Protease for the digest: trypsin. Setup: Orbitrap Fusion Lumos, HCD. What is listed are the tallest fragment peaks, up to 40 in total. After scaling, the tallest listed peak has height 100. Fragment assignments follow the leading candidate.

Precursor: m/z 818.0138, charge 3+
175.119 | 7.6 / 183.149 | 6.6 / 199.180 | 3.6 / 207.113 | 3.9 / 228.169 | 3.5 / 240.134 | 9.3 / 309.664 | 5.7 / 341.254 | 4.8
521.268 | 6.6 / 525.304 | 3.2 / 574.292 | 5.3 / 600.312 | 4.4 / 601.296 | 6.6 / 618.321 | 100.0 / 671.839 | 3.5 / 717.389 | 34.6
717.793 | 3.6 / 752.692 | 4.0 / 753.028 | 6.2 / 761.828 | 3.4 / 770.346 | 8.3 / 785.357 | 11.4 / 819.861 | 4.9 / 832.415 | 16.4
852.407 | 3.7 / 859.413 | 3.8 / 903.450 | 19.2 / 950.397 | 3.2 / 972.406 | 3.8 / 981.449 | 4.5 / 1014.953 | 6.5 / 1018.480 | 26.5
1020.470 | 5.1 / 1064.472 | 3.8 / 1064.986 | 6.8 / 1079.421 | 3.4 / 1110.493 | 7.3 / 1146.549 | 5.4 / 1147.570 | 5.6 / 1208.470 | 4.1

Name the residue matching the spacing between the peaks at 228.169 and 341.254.
Difference 113.085, in line with leucine or isoleucine (L/I) (residue mass 113.084).

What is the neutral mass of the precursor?
2451.020 Da, the result of (m/z minus 1.00728) times 3.

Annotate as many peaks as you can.
* 175.119 = y1 +R
* 521.268 = y5
* 618.321 = y6 +P
* 309.664 = y6++
* 717.389 = y7 +V
* 832.415 = y8 +D
* 903.450 = y9 +A
* 1018.480 = y10 +D
* 228.169 = b2 +KV
* 341.254 = b3 +L
* 600.312 = y6-H2O
* 601.296 = y6-NH3
* 525.304 = b5-H3PO4
* 1079.421 = b9-H3PO4
* 1208.470 = b10-H3PO4
* 785.357 = p-H3PO4+++

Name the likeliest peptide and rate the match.
1) KVLS(+79.97)DS(+79.97)EEEEKDADVPGTSTR	very strong, 99%

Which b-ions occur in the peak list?
b2 and b3.

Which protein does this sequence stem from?
PH-interacting protein (Phip, Q8VDD9), residues 1278 to 1298.